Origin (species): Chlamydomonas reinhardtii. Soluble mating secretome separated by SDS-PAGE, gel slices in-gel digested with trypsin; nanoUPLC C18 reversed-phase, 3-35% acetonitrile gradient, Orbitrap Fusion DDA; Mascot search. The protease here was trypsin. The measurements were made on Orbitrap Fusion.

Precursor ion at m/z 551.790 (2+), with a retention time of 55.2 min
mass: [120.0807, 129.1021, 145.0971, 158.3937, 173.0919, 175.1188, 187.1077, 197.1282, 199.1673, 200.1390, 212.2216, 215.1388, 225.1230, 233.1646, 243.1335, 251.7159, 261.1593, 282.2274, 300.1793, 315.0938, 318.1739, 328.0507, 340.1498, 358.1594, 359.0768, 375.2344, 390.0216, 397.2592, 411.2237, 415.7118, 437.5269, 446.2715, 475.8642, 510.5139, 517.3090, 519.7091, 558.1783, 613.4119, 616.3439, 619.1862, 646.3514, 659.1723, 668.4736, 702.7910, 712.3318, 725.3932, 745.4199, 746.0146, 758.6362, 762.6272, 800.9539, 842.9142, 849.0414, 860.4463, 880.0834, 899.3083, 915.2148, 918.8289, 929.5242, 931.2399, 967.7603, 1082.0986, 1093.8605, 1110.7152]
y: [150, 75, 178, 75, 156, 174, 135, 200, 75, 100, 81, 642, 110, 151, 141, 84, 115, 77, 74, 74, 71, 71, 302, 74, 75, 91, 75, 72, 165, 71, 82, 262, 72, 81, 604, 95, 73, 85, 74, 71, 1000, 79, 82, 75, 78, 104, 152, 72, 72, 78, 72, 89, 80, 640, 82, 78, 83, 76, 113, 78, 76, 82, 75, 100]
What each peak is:
145.10	int. AT-CO
173.09	int. AT
175.12	y1
215.14	a2
225.12	b2-H2O
243.13	b2
340.15	b3-H2O
358.16	b3
375.23	y3
446.27	y4
517.31	y5
646.35	y6
745.42	y7
860.45	y8
Peptide candidates:
1. EIDVEAATVR, 0.99
Chemical formula: C46H79N13O18
Theoretical neutral mass: 1101.5666 Da
Share of listed intensity explained: 51%
Backbone bonds with an ion: 7 of 9
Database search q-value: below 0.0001
Species: Chlamydomonas reinhardtii
Observed mass: 1101.565 Da
Residues whose order the peaks leave open: E1-I2, T8-V9